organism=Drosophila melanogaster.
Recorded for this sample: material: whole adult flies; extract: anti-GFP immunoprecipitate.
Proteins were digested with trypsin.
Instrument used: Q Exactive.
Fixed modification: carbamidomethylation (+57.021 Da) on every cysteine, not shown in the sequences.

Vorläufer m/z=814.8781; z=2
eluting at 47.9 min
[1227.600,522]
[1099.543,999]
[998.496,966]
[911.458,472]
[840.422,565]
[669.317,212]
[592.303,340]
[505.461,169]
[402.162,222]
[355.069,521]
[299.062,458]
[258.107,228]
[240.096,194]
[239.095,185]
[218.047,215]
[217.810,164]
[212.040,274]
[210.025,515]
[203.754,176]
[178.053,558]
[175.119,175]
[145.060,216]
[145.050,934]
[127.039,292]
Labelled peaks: 175.12 (y1 +R), 592.30 (y5), 840.42 (y7 +TF), 911.46 (y8 +A), 998.50 (y9 +S), 1099.54 (y10 +T), 1227.60 (y11 +Q), 145.06 (b2 +GS), 402.16 (b4 +EQ), 669.32 (y12-H2O^2), 240.10 (int(EQ-H2O)), 258.11 (int(EQ))
Peptide call: GSEQQTSATFSQTTR
Estimated probability: 99%
Modified residues: none
Calculated mass: 1627.7438 Da
Precursor mass error: -1.3 ppm
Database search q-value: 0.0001
Protein: Eukaryotic translation initiation factor 4G1, isoform B (eIF4G1, A8DZ29)
Location: 1529-1543
Species: Drosophila melanogaster
Order not fixed by the main ion series: G1-S2, E3-Q4, T9-F10, S11-T14